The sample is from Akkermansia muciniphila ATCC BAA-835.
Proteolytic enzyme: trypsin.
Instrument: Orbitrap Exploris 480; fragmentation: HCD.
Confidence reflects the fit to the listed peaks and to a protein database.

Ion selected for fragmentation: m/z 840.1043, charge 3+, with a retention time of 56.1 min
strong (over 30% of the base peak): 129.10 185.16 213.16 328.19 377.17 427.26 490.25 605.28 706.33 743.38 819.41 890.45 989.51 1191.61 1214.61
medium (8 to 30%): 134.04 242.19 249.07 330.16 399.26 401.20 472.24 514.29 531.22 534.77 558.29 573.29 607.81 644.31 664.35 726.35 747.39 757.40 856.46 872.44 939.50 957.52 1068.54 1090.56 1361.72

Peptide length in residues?
24 residues.

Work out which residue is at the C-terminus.
D (aspartate).

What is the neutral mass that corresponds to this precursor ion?
In daltons, 2517.291, from (m/z − 1.00728) × 3.

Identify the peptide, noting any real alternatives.
  VIDVMNALTEAGITTVALTDLKDD 0.99

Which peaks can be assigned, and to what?
mz,ion
890.45,y8
328.19,b3
377.17,y3
706.33,y6
185.16,a2
819.41,y7
1191.61,y11
743.38,b7
213.16,b2
1214.61,b12
427.26,b4
490.25,y4
605.28,y5
989.51,y9
1090.56,y10
249.07,y2
856.46,b8
399.26,a4
1361.72,y13
726.35,b7-NH3
558.29,b5
401.20,y7-H2O 2+
957.52,b9
330.16,internal-LTD
472.24,y4-H2O
242.19,internal-LK
939.50,b9-H2O
134.04,y1
872.44,y8-H2O
1068.54,b10-H2O